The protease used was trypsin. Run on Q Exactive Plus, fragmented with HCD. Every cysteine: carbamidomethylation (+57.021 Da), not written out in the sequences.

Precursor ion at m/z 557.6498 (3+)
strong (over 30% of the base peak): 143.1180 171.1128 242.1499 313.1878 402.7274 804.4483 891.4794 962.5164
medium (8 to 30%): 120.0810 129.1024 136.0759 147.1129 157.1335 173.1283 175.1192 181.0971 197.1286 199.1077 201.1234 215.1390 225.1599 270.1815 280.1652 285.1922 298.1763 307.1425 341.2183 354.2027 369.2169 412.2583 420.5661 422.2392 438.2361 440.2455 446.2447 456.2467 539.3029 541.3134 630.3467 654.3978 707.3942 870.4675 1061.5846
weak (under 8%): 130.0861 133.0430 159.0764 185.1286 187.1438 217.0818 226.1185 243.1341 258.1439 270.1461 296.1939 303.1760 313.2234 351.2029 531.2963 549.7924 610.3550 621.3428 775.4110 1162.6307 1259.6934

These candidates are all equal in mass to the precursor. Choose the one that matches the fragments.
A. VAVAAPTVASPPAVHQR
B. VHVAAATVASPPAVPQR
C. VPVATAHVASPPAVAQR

A, namely VAVAAPTVASPPAVHQR.

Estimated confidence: 99%
Peak identities: 143.1180: a2; 159.0764: int(AS); 171.1128: b2; 173.1283: int(TV-CO); 175.1192: y1; 181.0971: int(PT-H2O); 199.1077: int(PT); 201.1234: int(TV); 242.1499: int(AVA); 258.1439: int(VAS); 270.1461: int(APT); 270.1815: b3; 280.1652: int(PTV-H2O); 298.1763: int(PTV); 303.1760: y2; 313.1878: int(AVAA); 313.2234: a4; 341.2183: b4; 354.2027: y6^2; 402.7274: y7^2; 412.2583: b5; 446.2447: y8^2; 456.2467: int(PTVAS); 531.2963: y10^2; 539.3029: y4; 610.3550: b7; 621.3428: y12-H2O^2; 630.3467: y12^2; 707.3942: y6; 804.4483: y7; 891.4794: y8; 962.5164: y9; 1162.6307: y11; 1259.6934: y12